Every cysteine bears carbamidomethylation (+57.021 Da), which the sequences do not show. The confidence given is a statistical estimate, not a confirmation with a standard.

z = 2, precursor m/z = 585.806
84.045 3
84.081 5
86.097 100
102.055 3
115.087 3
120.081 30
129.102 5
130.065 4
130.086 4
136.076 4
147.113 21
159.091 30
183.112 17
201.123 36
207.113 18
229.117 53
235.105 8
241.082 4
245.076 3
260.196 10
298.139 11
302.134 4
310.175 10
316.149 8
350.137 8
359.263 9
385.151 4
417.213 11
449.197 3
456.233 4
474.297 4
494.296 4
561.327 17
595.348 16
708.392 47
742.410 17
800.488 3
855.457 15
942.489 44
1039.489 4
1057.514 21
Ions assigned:
y1	147.113
y2	260.196
y3	359.263
y5	561.327
y6	708.392
y7	855.457
y8	942.489
y9	1057.514
b2	229.117
b3	316.149
y1-H2O	129.102
y1-NH3	130.086
b3-H2O	298.139
a2	201.123
SF-CO internal	207.113
SF internal	235.105
SDV internal	302.134
imm. K-NH3	84.081
imm. L/I	86.097
imm. F	120.081
Interpretation: LDSFFSDVLK
Match confidence: 0.99
Formula: C55H83N11O17 | Intensity explained: 75% | Organism: Nezara viridula

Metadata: Source species: Nezara viridula. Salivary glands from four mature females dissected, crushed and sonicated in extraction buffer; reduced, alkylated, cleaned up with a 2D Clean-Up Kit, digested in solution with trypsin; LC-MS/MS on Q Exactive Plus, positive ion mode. Conditions of this sample: material: salivary glands; sex and stage: mature female; extract: soluble protein extract, trypsin digest. Digestion enzyme: trypsin. The experiment used Q Exactive Plus as its mass spectrometer.